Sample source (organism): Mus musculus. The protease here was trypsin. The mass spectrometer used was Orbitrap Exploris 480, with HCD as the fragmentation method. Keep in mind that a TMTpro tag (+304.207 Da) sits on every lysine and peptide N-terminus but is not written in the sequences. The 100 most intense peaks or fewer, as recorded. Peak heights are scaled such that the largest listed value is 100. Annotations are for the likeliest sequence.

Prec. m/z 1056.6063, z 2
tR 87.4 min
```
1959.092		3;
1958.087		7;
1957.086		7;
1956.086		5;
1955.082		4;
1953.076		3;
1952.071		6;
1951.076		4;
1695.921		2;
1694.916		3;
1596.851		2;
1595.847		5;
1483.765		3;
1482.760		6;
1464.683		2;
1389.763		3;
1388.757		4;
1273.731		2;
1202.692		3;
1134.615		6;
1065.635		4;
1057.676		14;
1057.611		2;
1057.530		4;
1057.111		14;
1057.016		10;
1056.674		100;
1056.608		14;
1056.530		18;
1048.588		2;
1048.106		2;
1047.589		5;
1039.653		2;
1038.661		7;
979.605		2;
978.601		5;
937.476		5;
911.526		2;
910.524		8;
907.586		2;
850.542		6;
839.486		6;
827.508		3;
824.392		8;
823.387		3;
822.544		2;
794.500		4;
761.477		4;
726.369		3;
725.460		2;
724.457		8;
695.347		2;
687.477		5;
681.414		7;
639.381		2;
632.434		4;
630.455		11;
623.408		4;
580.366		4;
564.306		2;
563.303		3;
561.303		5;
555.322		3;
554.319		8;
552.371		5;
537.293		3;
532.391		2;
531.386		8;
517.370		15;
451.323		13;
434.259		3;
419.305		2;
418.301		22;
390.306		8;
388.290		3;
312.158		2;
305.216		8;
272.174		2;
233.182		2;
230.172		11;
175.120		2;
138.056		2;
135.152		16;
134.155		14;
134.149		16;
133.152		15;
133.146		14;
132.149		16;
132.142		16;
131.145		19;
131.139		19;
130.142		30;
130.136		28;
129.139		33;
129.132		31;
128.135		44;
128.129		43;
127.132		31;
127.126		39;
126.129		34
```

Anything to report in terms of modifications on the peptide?
No modification to report.

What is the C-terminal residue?
Lysine (K)

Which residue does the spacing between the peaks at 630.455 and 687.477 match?
The observed gap, 57.022, agrees with the residue mass of glycine (G), 57.021.

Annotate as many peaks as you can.
y1 +K 451.323
y2 +T 552.371
y3 +A 623.408
y4 +T 724.457
y5 +D 839.486
y6 +A 910.524
y7 +H 1047.589
y8 +S 1134.615
y11 +GYQ 1482.760
y12 +I 1595.847
y13 +V 1694.916
b1 +I 418.301
b2 +V 517.370
b3 +I 630.455
b4 +G 687.477
b5 +Y 850.542
b6 +Q 978.601
b7 +S 1065.635
b8 +H 1202.692
b9 +A 1273.731
b10 +D 1388.757
a1 390.306
a5 822.544
prec++ 1056.608
intact tag 305.216
reporter 126.129
reporter 127.126
reporter 127.132
reporter 128.129
reporter 128.135
reporter 129.132
reporter 129.139
reporter 130.136
reporter 130.142
reporter 131.139
reporter 131.145
reporter 132.142
reporter 132.149
reporter 133.146
reporter 133.152
reporter 134.149
reporter 134.155
reporter 135.152
b1 M+1 419.305
y4 M+1 725.460
y6 M+1 911.526
b6 M+1 979.605
y7 M+1 1048.588
prec++ M+1 1057.111
prec++ M+2 1057.611
b10 M+1 1389.763
y11 M+1 1483.765
y12 M+1 1596.851
y13 M+1 1695.921

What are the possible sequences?
#1 IVIGYQSHADTATK (secure)

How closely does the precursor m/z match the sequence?
With a calculated m/z of 1056.6009, the error comes to +5.1 ppm.

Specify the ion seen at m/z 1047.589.
At m/z 1047.589 the ion is y7, which denotes the last 7 residues (HADTATK), charge 1+.

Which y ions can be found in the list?
y1, y2, y3, y4, y5, y6, y7, y8, y11, y12 and y13.

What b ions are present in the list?
b1, b2, b3, b4, b5, b6, b7, b8, b9 and b10.